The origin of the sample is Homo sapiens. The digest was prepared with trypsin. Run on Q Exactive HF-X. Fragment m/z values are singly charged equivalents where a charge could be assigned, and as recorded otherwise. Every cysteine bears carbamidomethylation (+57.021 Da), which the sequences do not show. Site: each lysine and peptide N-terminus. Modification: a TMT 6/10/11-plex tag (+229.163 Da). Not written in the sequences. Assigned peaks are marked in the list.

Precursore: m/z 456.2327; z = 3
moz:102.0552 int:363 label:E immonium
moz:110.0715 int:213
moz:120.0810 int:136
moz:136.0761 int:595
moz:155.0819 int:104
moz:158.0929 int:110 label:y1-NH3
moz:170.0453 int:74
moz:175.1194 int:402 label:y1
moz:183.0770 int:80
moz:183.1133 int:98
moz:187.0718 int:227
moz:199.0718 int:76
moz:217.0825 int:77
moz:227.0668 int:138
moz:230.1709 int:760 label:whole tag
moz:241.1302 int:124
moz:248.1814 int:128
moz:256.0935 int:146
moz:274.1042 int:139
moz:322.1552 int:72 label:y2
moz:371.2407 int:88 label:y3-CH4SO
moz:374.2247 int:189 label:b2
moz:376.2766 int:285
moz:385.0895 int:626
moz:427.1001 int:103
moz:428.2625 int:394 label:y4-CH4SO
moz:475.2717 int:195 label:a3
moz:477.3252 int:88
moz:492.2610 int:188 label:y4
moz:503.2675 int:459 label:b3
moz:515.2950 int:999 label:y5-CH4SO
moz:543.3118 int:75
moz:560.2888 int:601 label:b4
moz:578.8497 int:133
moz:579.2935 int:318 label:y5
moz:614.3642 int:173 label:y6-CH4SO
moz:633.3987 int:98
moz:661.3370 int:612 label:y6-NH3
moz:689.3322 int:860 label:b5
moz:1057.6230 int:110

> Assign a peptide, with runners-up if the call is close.
SGEGEVSGLM(+15.99)R (prob. 99%)

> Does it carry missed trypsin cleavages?
None.

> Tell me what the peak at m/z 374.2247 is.
Peak m/z 374.2247 -> b2: the first 2 residues (SG), charge 1+.

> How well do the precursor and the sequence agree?
Calculated m/z: 456.2326; error: +0.1 ppm.